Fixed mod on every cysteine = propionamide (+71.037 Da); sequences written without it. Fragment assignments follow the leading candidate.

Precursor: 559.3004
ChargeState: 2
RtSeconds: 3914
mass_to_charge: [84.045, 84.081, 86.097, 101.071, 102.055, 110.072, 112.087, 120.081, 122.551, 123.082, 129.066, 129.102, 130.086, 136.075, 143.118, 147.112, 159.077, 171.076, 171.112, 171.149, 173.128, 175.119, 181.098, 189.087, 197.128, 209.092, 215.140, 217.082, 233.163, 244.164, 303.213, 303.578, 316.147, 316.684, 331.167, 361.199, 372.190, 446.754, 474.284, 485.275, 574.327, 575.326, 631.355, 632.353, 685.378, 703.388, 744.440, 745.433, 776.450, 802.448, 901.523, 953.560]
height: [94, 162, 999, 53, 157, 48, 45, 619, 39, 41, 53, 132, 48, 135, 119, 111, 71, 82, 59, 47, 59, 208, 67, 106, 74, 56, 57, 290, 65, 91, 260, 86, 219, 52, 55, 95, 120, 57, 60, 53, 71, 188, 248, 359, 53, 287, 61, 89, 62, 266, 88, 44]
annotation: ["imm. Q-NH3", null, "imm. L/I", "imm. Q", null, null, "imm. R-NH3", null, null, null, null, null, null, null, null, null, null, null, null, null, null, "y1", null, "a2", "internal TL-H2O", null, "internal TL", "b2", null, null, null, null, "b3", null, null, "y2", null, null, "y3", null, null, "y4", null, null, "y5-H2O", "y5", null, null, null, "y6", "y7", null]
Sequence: TDVVQTLWR
How sure: 0.90
Molecular formula: C50H80N14O15
Theoretical neutral mass: 1116.5928 Da
Precursor mass error: -5.8 ppm
Explained intensity: 45%
Backbone bonds with an ion: 7 of 8
Protein match: Ribosome assembly protein METTL17, mitochondrial (METTL17, Q2TBP8)
Protein's organism: Bos taurus
Residues the ladder does not order: T1-D2

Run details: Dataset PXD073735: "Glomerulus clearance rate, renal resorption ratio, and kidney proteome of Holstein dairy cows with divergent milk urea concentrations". The sample analysed here came from Bos taurus. The sample: strain: German Holstein; material: kidney cortex and medulla; medium: total mixed ration, 15% crude protein. Enzyme used for proteolysis: trypsin. Mass spectrometer used: Q Exactive HF.